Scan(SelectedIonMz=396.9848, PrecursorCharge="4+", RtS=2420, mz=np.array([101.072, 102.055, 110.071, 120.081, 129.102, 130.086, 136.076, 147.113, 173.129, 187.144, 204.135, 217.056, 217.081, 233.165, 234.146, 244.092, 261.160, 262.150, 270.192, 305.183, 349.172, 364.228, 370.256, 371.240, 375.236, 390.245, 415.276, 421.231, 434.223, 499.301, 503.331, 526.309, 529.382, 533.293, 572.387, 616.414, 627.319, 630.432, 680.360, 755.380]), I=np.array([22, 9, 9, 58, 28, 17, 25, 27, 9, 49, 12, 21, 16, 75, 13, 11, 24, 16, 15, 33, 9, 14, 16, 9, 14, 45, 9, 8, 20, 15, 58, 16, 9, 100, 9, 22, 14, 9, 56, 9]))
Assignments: {"y1": 147.113, "y3": 390.245, "y4": 503.331, "y5": 616.414, "b3": 371.240, "b4": 499.301, "b7(2+)": 421.231, "y1-H2O": 129.102, "y1-NH3": 130.086, "y6-NH3(2+)": 364.228, "b9-NH3(2+)": 533.293, "a2": 187.144, "Q immonium": 101.072}
Best hit: TIRQLNDQLISRK
Confidence: 0.99
Mass error: -0.4 ppm
Bond coverage: 7 of 12
Order taken from the database: T1-R3, L5-D7, S11-R12

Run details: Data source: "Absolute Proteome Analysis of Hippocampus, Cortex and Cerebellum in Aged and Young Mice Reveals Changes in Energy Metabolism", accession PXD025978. The origin of the sample is Mus musculus. Sample conditions: strain: C57BL/10J; extract: SDS lysate, MED FASP LysC and trypsin digest. For digestion, trypsin was used. The instrument in this experiment was Q Exactive HF; ions were fragmented by HCD.